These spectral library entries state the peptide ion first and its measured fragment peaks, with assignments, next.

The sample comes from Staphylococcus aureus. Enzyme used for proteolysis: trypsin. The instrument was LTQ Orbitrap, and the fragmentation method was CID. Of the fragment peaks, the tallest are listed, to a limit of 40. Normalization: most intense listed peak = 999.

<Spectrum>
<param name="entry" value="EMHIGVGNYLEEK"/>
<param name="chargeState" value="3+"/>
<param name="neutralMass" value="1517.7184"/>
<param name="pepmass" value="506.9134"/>
<msms>
<Peak mz="178.053" i="122"/>
<Peak mz="210.025" i="151"/>
<Peak mz="276.155" i="140" annotation="y2"/>
<Peak mz="296.063" i="591"/>
<Peak mz="311.163" i="415"/>
<Peak mz="341.177" i="116" annotation="y5++"/>
<Peak mz="353.671" i="149" annotation="b7-H2O++"/>
<Peak mz="387.188" i="151" annotation="y3-H2O"/>
<Peak mz="398.198" i="196" annotation="y6++"/>
<Peak mz="405.199" i="426" annotation="y3"/>
<Peak mz="410.692" i="215" annotation="b8-H2O++"/>
<Peak mz="418.196" i="96" annotation="y7-NH3++"/>
<Peak mz="426.709" i="191" annotation="y7++"/>
<Peak mz="443.237" i="152"/>
<Peak mz="471.258" i="111"/>
<Peak mz="472.264" i="245"/>
<Peak mz="478.228" i="194"/>
<Peak mz="489.057" i="85"/>
<Peak mz="489.269" i="306"/>
<Peak mz="490.057" i="580"/>
<Peak mz="491.054" i="693"/>
<Peak mz="492.224" i="757" annotation="b9-H2O++"/>
<Peak mz="494.907" i="488"/>
<Peak mz="495.237" i="999"/>
<Peak mz="500.919" i="84"/>
<Peak mz="518.283" i="823" annotation="y4"/>
<Peak mz="526.255" i="197"/>
<Peak mz="548.766" i="209" annotation="b10-H2O++"/>
<Peak mz="616.342" i="231"/>
<Peak mz="642.833" i="120"/>
<Peak mz="649.314" i="244" annotation="b6-H2O"/>
<Peak mz="672.356" i="180"/>
<Peak mz="681.346" i="306" annotation="y5"/>
<Peak mz="706.333" i="88" annotation="b7-H2O"/>
<Peak mz="729.426" i="137"/>
<Peak mz="795.388" i="117" annotation="y6"/>
<Peak mz="820.377" i="257" annotation="b8-H2O"/>
<Peak mz="835.385" i="180" annotation="y7-NH3"/>
<Peak mz="852.411" i="182" annotation="y7"/>
<Peak mz="983.444" i="131" annotation="b9-H2O"/>
</msms>
</Spectrum>
Probability correct: 0.99